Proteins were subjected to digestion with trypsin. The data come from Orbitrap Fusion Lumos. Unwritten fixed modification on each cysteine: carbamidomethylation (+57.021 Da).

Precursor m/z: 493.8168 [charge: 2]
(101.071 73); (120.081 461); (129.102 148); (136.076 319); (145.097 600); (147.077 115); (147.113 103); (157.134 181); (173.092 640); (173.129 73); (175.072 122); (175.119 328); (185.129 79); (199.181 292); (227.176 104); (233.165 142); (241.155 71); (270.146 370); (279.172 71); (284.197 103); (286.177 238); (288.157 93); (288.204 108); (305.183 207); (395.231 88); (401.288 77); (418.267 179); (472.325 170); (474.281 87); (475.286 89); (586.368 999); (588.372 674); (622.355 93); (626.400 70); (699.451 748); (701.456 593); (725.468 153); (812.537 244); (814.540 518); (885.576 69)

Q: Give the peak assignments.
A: 147.113 (y1); 305.183 (y3); 418.267 (y4); 588.372 (y6); 701.456 (y7); 814.540 (y8); 885.576 (y9); 173.092 (b2); 286.177 (b3); 129.102 (y1-H2O); 288.157 (y3-NH3); 145.097 (a2); 284.197 (int. LLG)

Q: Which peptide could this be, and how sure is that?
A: TALLGLLGTK [confident, 99%]

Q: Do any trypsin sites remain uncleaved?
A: Missed cleavages: none.

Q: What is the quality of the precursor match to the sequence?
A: The calculated m/z comes out at 493.8159, for an error of +1.9 ppm.

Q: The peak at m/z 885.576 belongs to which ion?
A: m/z: 885.576 | Ion: y9 | Description: the last 9 residues (ALLGLLGTK), charge 1+

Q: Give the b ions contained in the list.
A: b2 and b3.